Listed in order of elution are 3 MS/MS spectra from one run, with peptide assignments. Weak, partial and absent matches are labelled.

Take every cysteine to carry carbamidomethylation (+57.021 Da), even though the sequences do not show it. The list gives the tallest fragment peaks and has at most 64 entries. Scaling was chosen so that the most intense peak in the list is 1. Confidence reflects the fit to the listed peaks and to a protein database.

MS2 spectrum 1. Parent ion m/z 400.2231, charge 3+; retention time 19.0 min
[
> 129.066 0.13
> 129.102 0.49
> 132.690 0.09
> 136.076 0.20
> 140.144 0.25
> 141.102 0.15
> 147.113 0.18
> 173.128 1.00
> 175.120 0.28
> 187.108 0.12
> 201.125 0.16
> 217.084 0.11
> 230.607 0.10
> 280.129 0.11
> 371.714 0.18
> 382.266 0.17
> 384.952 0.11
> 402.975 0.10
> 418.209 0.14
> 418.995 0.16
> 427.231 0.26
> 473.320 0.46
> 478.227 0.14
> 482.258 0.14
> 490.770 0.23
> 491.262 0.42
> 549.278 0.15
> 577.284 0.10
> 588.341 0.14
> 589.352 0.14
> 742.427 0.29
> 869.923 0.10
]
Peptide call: SLQQGPDGLRK (prob. 0.80)
Neutral mass: 1197.647 Da
Fragment ions:
- 147.113: y1+
- 473.320: y4+
- 588.341: y5+
- 742.427: y7+
- 371.714: y7++
- 201.125: b2+
- 129.102: y1-H2O+
- 427.231: y8-NH3++
- 490.770: y9-H2O++
- 491.262: y9-NH3++
- 173.128: a2+

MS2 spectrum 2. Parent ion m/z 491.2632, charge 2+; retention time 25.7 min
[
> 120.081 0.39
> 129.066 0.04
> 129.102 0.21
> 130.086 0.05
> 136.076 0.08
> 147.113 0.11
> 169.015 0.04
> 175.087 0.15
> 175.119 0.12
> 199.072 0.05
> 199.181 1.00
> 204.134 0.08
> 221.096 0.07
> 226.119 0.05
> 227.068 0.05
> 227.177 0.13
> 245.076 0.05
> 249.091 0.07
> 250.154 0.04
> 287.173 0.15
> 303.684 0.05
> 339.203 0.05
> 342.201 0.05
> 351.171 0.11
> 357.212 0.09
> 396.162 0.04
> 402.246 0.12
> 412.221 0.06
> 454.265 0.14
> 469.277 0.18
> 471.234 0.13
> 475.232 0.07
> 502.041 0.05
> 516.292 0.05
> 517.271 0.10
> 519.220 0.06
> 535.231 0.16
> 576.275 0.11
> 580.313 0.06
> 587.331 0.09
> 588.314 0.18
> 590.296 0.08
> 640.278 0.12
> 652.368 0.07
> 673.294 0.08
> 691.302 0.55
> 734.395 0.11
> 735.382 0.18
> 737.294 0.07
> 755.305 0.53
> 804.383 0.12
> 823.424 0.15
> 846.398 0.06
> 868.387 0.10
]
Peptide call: unidentified
Neutral mass: 980.512 Da

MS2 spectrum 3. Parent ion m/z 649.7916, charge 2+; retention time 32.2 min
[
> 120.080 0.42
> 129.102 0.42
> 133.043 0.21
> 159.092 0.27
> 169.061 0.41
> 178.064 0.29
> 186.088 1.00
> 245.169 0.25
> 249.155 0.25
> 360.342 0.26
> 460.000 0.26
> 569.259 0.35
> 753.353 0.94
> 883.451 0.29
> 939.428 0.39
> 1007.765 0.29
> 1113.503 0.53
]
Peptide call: GQSSWGTGESFR (prob. 0.85)
Calculated monoisotopic mass: 1297.5687 Da; Mass error: -0.1 ppm; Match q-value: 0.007; Species: Homo sapiens; Neutral mass: 1297.569 Da
Fragment ions:
- 753.353: y7+
- 939.428: y8+
- 1113.503: y10+
- 186.088: b2+
- 169.061: b2-NH3+
- 120.080: imm. F
- 159.092: imm. W

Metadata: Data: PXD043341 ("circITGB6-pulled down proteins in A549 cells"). Sample species: Homo sapiens. The study asks how the TGFβ-induced circular RNA circITGB6 promotes epithelial-mesenchymal transition and metastasis. The sample: strain: A549; material: cell lysate pull-down eluate. Proteins were subjected to digestion with trypsin. MS instrument: Q Exactive | fragmentation: HCD.